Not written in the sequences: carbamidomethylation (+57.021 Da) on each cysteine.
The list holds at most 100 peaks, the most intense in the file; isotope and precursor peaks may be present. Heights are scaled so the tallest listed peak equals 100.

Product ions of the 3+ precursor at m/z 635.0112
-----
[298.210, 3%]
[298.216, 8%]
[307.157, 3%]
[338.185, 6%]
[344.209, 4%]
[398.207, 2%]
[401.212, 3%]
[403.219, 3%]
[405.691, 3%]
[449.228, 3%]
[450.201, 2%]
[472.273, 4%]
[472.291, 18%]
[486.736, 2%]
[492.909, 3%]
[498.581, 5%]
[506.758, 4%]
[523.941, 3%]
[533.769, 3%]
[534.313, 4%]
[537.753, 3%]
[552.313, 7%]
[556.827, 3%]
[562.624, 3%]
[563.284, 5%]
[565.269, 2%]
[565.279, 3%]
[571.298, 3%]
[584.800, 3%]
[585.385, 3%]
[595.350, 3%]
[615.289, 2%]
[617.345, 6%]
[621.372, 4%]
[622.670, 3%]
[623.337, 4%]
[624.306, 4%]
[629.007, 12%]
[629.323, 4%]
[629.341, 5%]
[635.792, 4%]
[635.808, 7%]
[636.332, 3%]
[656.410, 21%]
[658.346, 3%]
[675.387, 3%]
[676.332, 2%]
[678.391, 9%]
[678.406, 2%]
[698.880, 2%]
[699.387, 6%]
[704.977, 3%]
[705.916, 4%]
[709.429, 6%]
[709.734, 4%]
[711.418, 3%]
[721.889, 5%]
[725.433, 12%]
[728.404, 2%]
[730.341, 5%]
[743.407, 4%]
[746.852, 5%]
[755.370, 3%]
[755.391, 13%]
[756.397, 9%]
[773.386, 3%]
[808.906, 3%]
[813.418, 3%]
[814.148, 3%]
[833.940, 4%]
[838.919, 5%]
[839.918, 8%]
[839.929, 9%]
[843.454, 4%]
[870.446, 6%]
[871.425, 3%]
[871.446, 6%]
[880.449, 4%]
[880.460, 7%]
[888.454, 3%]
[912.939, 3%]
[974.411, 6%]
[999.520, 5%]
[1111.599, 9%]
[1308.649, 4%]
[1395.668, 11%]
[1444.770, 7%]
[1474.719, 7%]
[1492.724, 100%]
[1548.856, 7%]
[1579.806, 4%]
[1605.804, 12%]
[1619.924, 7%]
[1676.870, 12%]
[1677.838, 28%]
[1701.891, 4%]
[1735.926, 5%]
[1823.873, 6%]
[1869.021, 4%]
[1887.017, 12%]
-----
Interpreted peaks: 621.372 y5, 678.391 y6 +G, 880.449 y8 +SN[Deamidated], 1308.649 y12, 1395.668 y13 +S, 1492.724 y14 +P, 746.852 y14++, 1605.804 y15 +L, 1676.870 y16 +A, 838.919 y16++, 298.210 b3 +IIA, 999.520 y9-H2O, 1474.719 y14-H2O, 629.007 precursor-H2O+++, 629.323 precursor-NH3+++, 629.341 precursor-H2O+++ iso1
Best candidate: IIALPSSGFHSN[Deamidated]GFSLVR (75%)
Measured neutral mass: 1902.012 Da

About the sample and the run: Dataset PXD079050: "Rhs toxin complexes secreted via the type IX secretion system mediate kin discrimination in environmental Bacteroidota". Source species: Chryseobacterium nematophagum. Sample conditions: material: culture supernatant (secreted proteins); time: overnight culture; extract: TCA precipitation. Protein cleavage by trypsin. Spectra were acquired on timsTOF HT.